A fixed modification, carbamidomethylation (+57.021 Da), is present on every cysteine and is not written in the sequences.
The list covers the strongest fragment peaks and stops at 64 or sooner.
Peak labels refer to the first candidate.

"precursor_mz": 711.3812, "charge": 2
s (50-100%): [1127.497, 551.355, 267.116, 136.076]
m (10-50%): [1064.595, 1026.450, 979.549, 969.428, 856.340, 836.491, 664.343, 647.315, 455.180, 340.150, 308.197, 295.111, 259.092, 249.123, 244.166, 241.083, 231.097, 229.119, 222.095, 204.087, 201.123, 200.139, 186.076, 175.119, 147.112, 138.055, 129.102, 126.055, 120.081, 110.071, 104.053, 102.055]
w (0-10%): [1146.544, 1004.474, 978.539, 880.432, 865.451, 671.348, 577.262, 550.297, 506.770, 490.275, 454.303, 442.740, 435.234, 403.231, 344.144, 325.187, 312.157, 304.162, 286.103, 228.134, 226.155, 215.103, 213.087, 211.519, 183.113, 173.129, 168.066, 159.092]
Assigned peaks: 147.11 -> y1+, 244.17 -> y2+, 454.30 -> y4+, 551.36 -> y5+, 836.49 -> y8+, 1064.60 -> y10+, 259.09 -> b2+, 129.10 -> y1-H2O+, 226.16 -> y2-H2O+, 241.08 -> b2-H2O+, 340.15 -> b3-H2O+, 455.18 -> b4-H2O+, 102.06 -> a1+, 231.10 -> a2+, 308.20 -> PPL internal, 344.14 -> EVD internal
Candidates:
1. EEVDIDAVPPLPK | 99%
Modified residues: none
Theoretical neutral mass: 1420.7450 Da
Explained intensity: 29%
Protein match: Mimecan (OGN, P20774)
Residues: 107-119
Protein's organism: Homo sapiens
Specificity: one end was not made by the enzyme

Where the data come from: The sample was sourced from Homo sapiens. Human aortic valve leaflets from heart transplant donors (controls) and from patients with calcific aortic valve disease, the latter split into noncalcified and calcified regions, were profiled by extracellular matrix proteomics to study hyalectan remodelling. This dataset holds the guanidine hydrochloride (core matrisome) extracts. Conditions of this sample: material: aortic valve leaflet; extract: 4 M guanidine hydrochloride extract (core matrisome), deglycosylated. The proteins had been digested by trypsin. Peptides were fragmented with HCD and the spectra were recorded on Q Exactive HF.